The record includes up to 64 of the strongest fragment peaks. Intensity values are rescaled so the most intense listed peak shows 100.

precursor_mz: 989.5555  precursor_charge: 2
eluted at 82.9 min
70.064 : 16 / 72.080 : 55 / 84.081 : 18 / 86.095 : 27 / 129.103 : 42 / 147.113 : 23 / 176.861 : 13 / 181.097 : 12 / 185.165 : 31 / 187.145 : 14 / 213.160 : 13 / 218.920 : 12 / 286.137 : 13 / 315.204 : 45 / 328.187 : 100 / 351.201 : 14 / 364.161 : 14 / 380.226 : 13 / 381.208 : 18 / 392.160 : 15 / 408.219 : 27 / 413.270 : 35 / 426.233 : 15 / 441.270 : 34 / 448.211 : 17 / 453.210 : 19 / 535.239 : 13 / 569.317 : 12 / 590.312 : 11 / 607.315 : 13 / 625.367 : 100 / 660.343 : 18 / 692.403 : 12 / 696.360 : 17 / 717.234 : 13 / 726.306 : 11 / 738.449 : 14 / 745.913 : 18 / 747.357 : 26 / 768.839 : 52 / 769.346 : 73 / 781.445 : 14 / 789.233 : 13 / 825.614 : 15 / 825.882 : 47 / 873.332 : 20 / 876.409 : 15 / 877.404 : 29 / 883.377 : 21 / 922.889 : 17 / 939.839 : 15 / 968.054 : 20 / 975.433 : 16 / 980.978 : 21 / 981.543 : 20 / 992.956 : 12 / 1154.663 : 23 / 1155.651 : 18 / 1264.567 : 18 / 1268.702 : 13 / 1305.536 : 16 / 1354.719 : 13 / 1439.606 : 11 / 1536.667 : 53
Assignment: GGPTILK[Carbamyl]NPYGVIPVNPAK, about even
Precursor neutral mass: 1977.096 Da
Peak assignments: P immonium = 70.064 | V immonium = 72.080 | K-NH3 immonium = 84.081 | L/I immonium = 86.095 | y1-H2O = 129.103 | y1 = 147.113 | y3 = 315.204 | b5-H2O = 408.219 | b5 = 426.233 | y11-NH3++ = 569.317 | y6 = 625.367 | b7-H2O = 692.403 | y7 = 738.449 | y11 = 1154.663 | y12 = 1268.702

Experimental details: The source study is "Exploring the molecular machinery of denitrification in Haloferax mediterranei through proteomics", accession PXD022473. Sample origin: Haloferax mediterranei ATCC 33500. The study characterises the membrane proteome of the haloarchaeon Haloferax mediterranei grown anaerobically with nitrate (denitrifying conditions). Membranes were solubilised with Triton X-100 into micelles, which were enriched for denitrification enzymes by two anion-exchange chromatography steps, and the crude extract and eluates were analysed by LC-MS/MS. Sample conditions: strain: R-4 (ATCC 33500); material: membrane fraction (detergent micelles); genotype: wild type; treatment: anaerobic with 50 mM nitrate (denitrifying); time: 6 days anaerobic incubation; medium: 20% salt water with 0.5% yeast extract; extract: Triton X-100 solubilised membrane proteins; method: reversed-phase peptide LC, positive ESI QTOF, Auto MS/MS. Digestion protease: trypsin. For these spectra the fragmentation method was CID.